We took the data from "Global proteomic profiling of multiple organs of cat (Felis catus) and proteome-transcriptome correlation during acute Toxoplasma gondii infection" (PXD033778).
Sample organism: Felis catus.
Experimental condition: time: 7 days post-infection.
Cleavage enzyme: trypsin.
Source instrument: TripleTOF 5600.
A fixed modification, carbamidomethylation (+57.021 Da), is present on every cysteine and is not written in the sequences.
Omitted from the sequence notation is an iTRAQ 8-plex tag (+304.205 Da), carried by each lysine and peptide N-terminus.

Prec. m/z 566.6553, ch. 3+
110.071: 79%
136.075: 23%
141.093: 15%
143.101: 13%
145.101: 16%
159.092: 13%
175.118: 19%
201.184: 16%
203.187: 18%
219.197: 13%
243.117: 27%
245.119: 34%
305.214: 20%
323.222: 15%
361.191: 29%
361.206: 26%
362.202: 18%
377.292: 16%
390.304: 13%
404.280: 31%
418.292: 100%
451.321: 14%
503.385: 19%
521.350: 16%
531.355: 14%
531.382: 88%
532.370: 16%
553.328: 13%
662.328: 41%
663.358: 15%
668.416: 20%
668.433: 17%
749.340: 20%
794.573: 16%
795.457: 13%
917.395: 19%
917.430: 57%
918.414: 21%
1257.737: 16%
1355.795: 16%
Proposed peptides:
- LLHLPASWDWR [near certain]
Mods: only the fixed ones
Chemical formula: C74[13C]7H120N21[15N]O18
Error: +5.0 ppm
Backbone bonds with an ion: 7 of 10
Organism: Felis catus
Peak identities: H immonium (110.07) | W immonium (159.09) | y1 (175.12) | y2 (361.19) | a1 (390.30) | b1 (418.29) | a2 (503.39) | b2 (531.38) | b3 (668.43) | y5 (749.34) | y7 (917.43)